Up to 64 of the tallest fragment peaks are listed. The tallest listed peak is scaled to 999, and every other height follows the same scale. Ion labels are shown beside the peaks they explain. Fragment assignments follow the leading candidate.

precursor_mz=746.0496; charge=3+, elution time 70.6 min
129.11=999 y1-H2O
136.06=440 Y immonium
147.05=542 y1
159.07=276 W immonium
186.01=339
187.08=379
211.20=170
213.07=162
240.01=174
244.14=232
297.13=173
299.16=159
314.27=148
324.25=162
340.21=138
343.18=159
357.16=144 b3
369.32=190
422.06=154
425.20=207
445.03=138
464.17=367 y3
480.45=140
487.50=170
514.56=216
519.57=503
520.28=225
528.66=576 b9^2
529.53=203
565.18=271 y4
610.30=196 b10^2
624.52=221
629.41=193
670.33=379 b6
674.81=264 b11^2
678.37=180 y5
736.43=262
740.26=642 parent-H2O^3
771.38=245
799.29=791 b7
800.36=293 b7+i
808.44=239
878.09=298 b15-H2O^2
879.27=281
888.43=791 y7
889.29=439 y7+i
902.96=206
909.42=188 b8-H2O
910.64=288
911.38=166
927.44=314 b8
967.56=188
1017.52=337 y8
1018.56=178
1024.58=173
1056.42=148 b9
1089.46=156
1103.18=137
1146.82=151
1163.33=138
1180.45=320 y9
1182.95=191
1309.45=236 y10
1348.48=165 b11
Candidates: {"EAREALEKEYEPLLTWMK": "99%"}
Mass error: +1.1 ppm | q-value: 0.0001 | Observed mass: 2235.127 Da | Residues whose order the peaks leave open: E1-R3, E4-L6, P12-L13, W16-M17

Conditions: Sample: Xenopus laevis. Sample details: material: egg extract; extract: biotinylated H3.3 N-terminal tail peptide pull-down, streptavidin beads. Protein cleavage by trypsin. Acquired on Orbitrap Fusion with HCD. The fragment scans are low resolution (about ±0.5 m/z).